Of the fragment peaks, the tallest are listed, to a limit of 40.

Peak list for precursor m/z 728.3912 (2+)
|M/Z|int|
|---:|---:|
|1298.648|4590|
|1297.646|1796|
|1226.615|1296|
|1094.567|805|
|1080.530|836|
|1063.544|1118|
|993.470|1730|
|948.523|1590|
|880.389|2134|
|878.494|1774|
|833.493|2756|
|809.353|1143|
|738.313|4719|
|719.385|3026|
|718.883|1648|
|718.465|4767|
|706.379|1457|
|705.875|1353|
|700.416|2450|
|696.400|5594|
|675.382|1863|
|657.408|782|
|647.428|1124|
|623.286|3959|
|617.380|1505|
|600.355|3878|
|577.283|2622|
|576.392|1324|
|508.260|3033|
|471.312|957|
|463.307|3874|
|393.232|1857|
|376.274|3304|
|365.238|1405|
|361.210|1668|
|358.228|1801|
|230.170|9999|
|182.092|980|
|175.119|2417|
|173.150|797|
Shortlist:
* [+229.1629]-YDDDAAISK[+229.1629] (prob. 0.99)
Backbone bonds with an ion: 8 of 8 | From protein: Nicotinate phosphoribosyltransferase (DQK91_17175, A0A6P1ZCP4) | Taxon: Oceanidesulfovibrio marinus
Peak identities: 230.170 -> whole tag, 365.238 -> a1, 376.274 -> y1, 393.232 -> b1, 463.307 -> y2, 508.260 -> b2, 576.392 -> y3, 623.286 -> b3, 647.428 -> y4, 718.465 -> y5, 719.385 -> precursor-H2O++, 738.313 -> b4, 809.353 -> b5, 833.493 -> y6, 880.389 -> b6, 948.523 -> y7, 993.470 -> b7, 1063.544 -> y8

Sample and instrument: The material is from Oceanidesulfovibrio marinus. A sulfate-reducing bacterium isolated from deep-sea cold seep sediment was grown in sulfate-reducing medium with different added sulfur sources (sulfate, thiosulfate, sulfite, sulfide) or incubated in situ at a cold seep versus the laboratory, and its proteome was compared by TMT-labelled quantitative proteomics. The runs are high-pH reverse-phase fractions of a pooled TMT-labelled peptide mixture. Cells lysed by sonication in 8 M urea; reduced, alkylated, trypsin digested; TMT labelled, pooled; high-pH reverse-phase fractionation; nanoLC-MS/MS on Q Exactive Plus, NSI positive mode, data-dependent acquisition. The sample: run type: fraction series; strain: CS1; material: cells. Proteins were cut into peptides with trypsin. Setup: Q Exactive Plus, HCD.